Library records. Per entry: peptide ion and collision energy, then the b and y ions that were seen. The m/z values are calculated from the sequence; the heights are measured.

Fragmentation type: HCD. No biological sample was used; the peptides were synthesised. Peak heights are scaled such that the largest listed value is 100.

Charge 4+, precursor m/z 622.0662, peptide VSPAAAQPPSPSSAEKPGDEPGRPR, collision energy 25
    175.119;1 <y(1)>
    187.108;2 <b(2)>
    272.172;1 <y(2)>
    284.160;1 <b(3)>
    291.677;2 <y(5)²⁺>
    355.198;1 <b(4)>
    356.198;6 <y(6)²⁺>
    370.200;1 <y(10)³⁺>
    426.235;2 <b(5)>
    490.749;3 <y(9)²⁺>
    497.272;4 <b(6)>
    527.266;4 <y(15)³⁺>
    554.797;2 <y(10)²⁺>
    556.276;1 <y(16)³⁺>
    588.627;6 <y(17)³⁺>
    619.318;1 <y(11)²⁺>
    620.978;100 <y(18)³⁺>
    625.330;8 <b(7)>
    654.836;1 <y(12)²⁺>
    663.664;1 <y(19)³⁺>
    687.343;2 <y(20)³⁺>
    698.352;1 <y(13)²⁺>
    711.022;1 <y(21)³⁺>
    741.868;1 <y(14)²⁺>
    767.052;2 <y(23)³⁺>
    790.395;3 <y(15)²⁺>
    796.063;2 <y(24)³⁺>
    833.911;1 <y(16)²⁺>
    882.437;4 <y(17)²⁺>
    883.438;2 <y(8)>
    930.964;9 <y(18)²⁺>

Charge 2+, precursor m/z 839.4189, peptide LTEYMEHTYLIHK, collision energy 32
    147.113;32 <y(1)>
    215.139;33 <b(2)>
    284.172;100 <y(2)>
    344.182;24 <b(3)>
    397.256;25 <y(3)>
    507.245;19 <b(4)>
    510.340;14 <y(4)>
    586.300;10 <y(9)²⁺>
    667.832;21 <y(10)²⁺>
    673.403;15 <y(5)>
    732.353;20 <y(11)²⁺>
    774.451;27 <y(6)>
    782.877;26 <y(12)²⁺>
    904.387;23 <b(7)>
    911.510;27 <y(7)>
    1005.435;24 <b(8)>
    1040.552;35 <y(8)>
    1168.498;43 <b(9)>
    1171.593;27 <y(9)>
    1281.582;49 <b(10)>
    1334.656;23 <y(10)>
    1394.666;30 <b(11)>
    1463.699;15 <y(11)>

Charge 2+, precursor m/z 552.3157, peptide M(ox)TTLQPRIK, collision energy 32
    147.113;100 <y(1)>
    249.090;30 <b(2)>
    260.197;19 <y(2)>
    350.138;18 <b(3)>
    513.351;61 <y(4)>
    641.409;35 <y(5)>
    754.493;66 <y(6)>
    855.541;26 <y(7)>

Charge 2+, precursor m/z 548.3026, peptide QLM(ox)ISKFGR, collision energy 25
    175.119;15 <y(1)>
    232.140;12 <y(2)>
    242.150;25 <b(2)>
    379.209;20 <y(3)>
    389.185;17 <b(3)>
    427.731;32 <y(7)²⁺>
    484.273;28 <y(8)²⁺>
    502.269;5 <b(4)>
    507.304;100 <y(4)>
    594.336;57 <y(5)>
    707.420;36 <y(6)>
    854.455;56 <y(7)>